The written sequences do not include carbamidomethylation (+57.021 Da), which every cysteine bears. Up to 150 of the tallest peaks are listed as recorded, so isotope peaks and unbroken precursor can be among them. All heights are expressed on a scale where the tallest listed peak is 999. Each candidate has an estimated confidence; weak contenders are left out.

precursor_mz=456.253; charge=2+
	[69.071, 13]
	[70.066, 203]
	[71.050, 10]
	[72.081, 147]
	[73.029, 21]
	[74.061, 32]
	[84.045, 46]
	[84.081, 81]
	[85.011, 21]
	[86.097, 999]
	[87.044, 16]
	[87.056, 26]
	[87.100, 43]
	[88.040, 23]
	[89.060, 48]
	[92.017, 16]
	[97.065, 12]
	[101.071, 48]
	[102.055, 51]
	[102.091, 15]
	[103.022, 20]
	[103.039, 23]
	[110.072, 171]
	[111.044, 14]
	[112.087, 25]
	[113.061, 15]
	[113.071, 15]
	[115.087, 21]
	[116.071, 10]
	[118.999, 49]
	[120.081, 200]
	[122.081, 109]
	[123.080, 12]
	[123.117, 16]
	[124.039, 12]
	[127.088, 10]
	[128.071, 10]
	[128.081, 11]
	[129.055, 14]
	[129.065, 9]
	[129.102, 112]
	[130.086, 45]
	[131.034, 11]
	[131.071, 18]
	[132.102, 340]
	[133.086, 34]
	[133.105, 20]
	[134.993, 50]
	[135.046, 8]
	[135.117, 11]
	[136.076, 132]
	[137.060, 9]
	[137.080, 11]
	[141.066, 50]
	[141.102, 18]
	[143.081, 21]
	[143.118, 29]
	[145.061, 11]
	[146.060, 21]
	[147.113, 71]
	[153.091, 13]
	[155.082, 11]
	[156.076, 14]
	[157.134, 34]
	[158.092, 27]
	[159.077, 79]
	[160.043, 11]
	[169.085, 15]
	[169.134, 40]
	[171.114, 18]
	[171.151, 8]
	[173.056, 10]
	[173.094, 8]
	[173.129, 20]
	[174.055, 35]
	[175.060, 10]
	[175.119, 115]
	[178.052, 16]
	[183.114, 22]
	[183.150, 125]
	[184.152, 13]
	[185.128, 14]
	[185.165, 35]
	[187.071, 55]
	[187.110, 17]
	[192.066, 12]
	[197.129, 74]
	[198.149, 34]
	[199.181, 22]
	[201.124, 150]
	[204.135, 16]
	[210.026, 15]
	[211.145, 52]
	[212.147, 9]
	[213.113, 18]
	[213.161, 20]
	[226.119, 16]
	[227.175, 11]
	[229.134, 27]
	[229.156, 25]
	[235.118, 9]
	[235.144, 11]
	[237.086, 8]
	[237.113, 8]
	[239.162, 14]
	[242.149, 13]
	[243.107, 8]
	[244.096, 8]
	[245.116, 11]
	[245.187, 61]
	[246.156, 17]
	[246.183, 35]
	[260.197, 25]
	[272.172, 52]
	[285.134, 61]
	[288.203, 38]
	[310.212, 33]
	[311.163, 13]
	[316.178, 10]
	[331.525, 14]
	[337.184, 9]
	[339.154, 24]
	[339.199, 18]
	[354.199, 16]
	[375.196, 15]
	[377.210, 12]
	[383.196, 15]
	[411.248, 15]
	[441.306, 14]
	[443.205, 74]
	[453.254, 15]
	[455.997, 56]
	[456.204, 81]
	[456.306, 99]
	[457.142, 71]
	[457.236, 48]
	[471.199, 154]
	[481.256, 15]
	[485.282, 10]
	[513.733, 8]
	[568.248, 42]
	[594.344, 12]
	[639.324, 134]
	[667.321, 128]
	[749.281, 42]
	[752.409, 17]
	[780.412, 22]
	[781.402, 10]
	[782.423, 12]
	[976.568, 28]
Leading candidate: GEFHPVLL (strong, 90%)
Molecular formula: C44H66N10O11; Monoisotopic mass: 910.4913 Da; Share of listed intensity explained: 50%; Bonds covered: 5 of 7; Cleavage: one end was not made by the enzyme; Order taken from the database: G1-E2, F3-H4
Fragment assignments:
132.102 → y1+
245.187 → y2+
441.306 → y4+
187.071 → b2+
471.199 → b4+
568.248 → b5+
667.321 → b6+
780.412 → b7+
227.175 → y2-H2O+
159.077 → a2+
443.205 → a4+
639.324 → a6+
752.409 → a7+
169.134 → PV-CO internal
185.165 → VL-CO internal
197.129 → PV internal
213.161 → VL internal
235.118 → HP internal
285.134 → FH internal
310.212 → PVL internal
481.256 → FHPV internal
70.066 → imm. P
72.081 → imm. V
84.045 → imm. E-H2O
86.097 → imm. L/I
102.055 → imm. E
110.072 → imm. H
120.081 → imm. F
87.100 → imm. L/I 13C
133.105 → y1+ 13C

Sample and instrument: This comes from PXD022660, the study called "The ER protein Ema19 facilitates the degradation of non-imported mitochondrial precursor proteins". Organisms in this study: Chlamydomonas reinhardtii and Saccharomyces cerevisiae. Recorded for this sample: material: cell lysate; medium: full medium with 2% glucose; extract: GFP-Trap co-immunoprecipitation, on-bead tryptic digest. The proteins underwent trypsin digestion. Mass spectrometer: Q Exactive HF. Peaks come from MaxQuant's processed lists, in which most multiply charged fragments are given as 1+.